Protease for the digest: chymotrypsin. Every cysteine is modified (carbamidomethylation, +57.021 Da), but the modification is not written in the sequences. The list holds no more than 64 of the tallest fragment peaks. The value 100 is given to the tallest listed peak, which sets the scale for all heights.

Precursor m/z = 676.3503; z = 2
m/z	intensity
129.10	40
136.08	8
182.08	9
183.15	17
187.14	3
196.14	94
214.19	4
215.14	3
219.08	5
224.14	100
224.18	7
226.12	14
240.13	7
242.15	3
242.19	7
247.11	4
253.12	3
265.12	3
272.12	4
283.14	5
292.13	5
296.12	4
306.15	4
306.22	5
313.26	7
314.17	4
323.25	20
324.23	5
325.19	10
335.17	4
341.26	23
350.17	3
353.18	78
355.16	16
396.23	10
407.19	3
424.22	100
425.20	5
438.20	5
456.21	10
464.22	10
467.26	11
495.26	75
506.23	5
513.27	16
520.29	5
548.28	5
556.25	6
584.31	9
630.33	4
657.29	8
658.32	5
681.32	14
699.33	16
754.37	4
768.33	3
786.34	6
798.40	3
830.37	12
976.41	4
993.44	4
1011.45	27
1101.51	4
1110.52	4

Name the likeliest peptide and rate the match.
KLVPQETKDMY
ID confidence: 99%

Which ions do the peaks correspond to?
182.08 -> y1, 556.25 -> y4, 657.29 -> y5, 786.34 -> y6, 1011.45 -> y8, 506.23 -> y8(2+), 1110.52 -> y9, 242.19 -> b2, 341.26 -> b3, 520.29 -> b9(2+), 768.33 -> y6-H2O, 993.44 -> y8-H2O, 224.18 -> b2-H2O, 323.25 -> b3-H2O, 324.23 -> b3-NH3, 214.19 -> a2, 313.26 -> a3, 136.08 -> imm. Y

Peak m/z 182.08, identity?
Identity of m/z 182.08: y1 - the last residue (Y), charge 1+.

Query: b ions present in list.
b2, b3 and b9.